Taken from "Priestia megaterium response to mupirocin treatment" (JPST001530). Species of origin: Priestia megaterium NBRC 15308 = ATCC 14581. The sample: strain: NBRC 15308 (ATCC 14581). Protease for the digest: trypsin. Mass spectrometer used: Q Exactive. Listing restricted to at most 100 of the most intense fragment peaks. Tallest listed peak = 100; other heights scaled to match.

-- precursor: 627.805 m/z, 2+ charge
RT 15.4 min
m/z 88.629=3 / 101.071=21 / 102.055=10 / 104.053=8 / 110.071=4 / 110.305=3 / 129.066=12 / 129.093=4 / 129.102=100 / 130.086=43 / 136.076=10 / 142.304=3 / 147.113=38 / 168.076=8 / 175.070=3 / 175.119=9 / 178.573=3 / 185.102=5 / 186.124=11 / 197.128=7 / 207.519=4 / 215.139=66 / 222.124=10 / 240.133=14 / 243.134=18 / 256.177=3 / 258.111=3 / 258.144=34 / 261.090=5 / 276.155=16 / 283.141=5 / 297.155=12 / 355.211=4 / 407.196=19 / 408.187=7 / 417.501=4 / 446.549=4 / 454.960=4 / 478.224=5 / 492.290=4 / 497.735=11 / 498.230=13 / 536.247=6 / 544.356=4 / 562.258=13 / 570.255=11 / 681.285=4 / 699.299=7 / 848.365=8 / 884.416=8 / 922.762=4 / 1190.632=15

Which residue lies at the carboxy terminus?
K, that is, lysine.

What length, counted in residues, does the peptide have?
The peptide has 10 residues.

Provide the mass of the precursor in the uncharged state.
1253.595 Da, found by subtracting 1.00728 from the m/z and multiplying the difference by 2.

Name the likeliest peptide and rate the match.
IEQGKEYMEK, 0.99

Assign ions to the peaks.
y_1-H2O+ = 129.102; a_2+ = 215.139; y_1-NH3+ = 130.086; y_1+ = 147.113; y_2-H2O+ = 258.144; Q immonium = 101.071; y_3+ = 407.196; b_2+ = 243.134; y_2+ = 276.155; y_8-NH3++ = 498.230; y_9-H2O++ = 562.258; y_4+ = 570.255; int(GK) = 186.124; y_8-H2O++ = 497.735; Y immonium = 136.076; E immonium = 102.055; M immonium = 104.053; y_7+ = 884.416; y_5+ = 699.299; int(ME) = 261.090; y_5-H2O+ = 681.285

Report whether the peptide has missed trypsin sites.
1 in total, after K5.